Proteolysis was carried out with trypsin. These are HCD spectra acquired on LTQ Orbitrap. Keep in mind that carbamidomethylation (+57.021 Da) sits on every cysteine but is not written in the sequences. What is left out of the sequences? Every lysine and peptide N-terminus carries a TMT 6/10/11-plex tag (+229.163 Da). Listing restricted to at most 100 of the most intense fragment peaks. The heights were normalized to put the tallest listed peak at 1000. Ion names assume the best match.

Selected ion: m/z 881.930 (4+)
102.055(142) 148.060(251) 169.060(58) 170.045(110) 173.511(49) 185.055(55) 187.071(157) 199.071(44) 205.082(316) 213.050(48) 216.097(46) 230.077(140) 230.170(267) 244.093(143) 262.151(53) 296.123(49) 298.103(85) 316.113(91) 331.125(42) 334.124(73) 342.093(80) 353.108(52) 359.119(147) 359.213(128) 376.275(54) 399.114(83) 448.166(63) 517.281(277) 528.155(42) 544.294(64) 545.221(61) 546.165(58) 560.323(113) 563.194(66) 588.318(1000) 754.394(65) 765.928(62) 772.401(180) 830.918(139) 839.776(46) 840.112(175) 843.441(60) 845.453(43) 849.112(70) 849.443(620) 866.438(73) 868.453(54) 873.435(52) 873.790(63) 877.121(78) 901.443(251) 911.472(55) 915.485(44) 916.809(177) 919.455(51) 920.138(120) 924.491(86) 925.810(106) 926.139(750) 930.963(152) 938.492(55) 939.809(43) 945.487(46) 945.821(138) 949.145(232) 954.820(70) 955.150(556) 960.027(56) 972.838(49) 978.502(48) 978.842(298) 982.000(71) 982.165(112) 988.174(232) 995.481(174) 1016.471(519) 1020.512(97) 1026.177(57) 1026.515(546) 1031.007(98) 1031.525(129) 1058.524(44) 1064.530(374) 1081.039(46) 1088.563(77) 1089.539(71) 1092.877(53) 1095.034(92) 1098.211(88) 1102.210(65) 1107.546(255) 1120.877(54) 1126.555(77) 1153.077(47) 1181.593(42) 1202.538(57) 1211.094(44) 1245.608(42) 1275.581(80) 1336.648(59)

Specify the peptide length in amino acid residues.
The peptide has 27 residues.

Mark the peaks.
148.060 → y1 +E
205.082 → y2 +G
334.124 → y3 +E
448.166 → y4 +N
563.194 → y5 +D
1336.648 → y10
359.213 → b1 +E
517.281 → b3 +GT
588.318 → b4 +A
772.401 → b6 +PS
901.443 → b7 +E
1016.471 → b8 +N[Deamidated]
1202.538 → b10 +GE
830.918 → b12²⁺ +TK
866.438 → b13²⁺ +A
930.963 → b14²⁺ +E
995.481 → b15²⁺ +E
1031.007 → b16²⁺ +A
1095.034 → b17²⁺ +Q
849.443 → b18³⁺ +K
926.139 → b20³⁺ +TE
955.150 → b21³⁺ +S
988.174 → b22³⁺ +V
1026.515 → b23³⁺ +D
1064.530 → b24³⁺ +N
1107.546 → b25³⁺ +E
1126.555 → b26³⁺ +G
187.071 → y2-H2O
316.113 → y3-H2O
546.165 → y5-NH3
1153.077 → y17-H2O²⁺
754.394 → b6-H2O
560.323 → a4
216.097 → int NE-CO
230.077 → int DN
244.093 → int NE
359.119 → int DNE
102.055 → imm E
230.170 → intact tag

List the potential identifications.
EGTAPSEN[Deamidated]GETKAEEAQKTESVDNEGE (confidence 98%)